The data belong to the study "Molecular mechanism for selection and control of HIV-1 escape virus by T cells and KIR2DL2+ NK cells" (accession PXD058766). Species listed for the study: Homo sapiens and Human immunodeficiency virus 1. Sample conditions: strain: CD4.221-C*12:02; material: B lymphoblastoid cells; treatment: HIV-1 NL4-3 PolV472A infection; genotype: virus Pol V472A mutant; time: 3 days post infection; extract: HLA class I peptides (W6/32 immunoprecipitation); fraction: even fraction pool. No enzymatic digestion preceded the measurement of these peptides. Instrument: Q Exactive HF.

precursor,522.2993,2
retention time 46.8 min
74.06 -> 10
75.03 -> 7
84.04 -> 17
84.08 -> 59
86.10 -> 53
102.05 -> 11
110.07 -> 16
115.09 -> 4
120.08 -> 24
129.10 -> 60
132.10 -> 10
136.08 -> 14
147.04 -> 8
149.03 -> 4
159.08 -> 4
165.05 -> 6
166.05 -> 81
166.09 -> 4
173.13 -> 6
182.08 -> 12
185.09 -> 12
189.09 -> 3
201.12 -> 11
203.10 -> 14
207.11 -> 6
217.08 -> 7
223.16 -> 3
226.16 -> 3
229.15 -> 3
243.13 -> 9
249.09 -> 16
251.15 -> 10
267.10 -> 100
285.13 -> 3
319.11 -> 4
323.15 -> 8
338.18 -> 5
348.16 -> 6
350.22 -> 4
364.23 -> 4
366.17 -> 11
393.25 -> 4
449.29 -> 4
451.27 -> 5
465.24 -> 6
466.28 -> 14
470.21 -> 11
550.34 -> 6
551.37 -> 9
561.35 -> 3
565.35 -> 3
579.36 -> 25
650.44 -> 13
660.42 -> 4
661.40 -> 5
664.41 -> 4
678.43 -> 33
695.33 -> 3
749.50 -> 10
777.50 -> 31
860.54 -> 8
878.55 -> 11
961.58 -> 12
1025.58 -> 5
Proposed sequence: KSIHIVVTM(+15.99)
Est. probability: 0.99
Elemental formula: C46H82N12O13S | Theoretical neutral mass: 1042.5845 Da | Matched intensity: 68% | Source protein: Signaling lymphocytic activation molecule (SLAMF1, Q13291) | Residues: 58-66 | Organism: Homo sapiens | Measured neutral mass: 1042.584 Da | Order not shown by the fragments: K1-H4
Fragment annotation: 267.10 y(2) | 166.05 y(1) | 84.08 immonium K-NH3 | 86.10 immonium L/I | 678.43 b(6) | 777.50 b(7) | 579.36 b(5) | 249.09 y(2)-H2O | 110.07 immonium H | 203.10 y(2)-CH4SO | 466.28 b(4) | 650.44 a(6) | 878.55 b(8) | 201.12 int. SI | 102.05 y(1)-CH4SO | 366.17 y(3) | 74.06 immonium T | 749.50 a(7) | 251.15 int. IH | 551.37 a(5) | 860.54 b(8)-H2O | 465.24 y(4) | 173.13 int. SI-CO | 348.16 y(3)-H2O | 338.18 int. SIH | 451.27 int. SIHI | 661.40 b(6)-NH3 | 350.22 int. HIV | 364.23 int. IHI | 449.29 int. HIVV | 660.42 b(6)-H2O | 223.16 int. IH-CO | 561.35 b(5)-H2O